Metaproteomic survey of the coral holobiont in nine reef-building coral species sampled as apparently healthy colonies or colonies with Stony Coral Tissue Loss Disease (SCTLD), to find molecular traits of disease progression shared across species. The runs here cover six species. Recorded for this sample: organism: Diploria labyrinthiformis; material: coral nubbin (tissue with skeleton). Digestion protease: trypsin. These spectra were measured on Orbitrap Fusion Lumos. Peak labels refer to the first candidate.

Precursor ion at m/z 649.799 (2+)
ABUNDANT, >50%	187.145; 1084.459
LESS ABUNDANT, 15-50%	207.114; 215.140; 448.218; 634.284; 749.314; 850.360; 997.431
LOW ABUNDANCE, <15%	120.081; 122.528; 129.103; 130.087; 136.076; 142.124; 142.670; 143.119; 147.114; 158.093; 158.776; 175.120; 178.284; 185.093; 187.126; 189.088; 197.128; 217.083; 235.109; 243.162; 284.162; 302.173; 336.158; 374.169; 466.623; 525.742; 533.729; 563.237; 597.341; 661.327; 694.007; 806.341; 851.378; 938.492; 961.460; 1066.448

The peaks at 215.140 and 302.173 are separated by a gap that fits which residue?
Observed 87.033, residue mass 87.032, matched to serine (S).

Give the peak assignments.
175.120,y1
448.218,y4
634.284,y6
749.314,y7
850.360,y8
997.431,y9
1084.459,y10
215.140,b2
302.173,b3
851.378,b8
158.093,y1-NH3
374.169,y3-NH3
1066.448,y10-H2O
533.729,y10-H2O^2
197.128,b2-H2O
284.162,b3-H2O
187.145,a2
189.088,int. TN[+0.9840]-CO
207.114,int. SF-CO
217.083,int. TN[+0.9840]
235.109,int. SF
336.158,int. SFT
120.081,imm F

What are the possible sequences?
  TISFTN[+0.9840]ADGSER - 99%

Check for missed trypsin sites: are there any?
No site was missed.

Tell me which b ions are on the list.
b2, b3 and b8.

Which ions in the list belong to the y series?
y1, y4, y6, y7, y8, y9 and y10.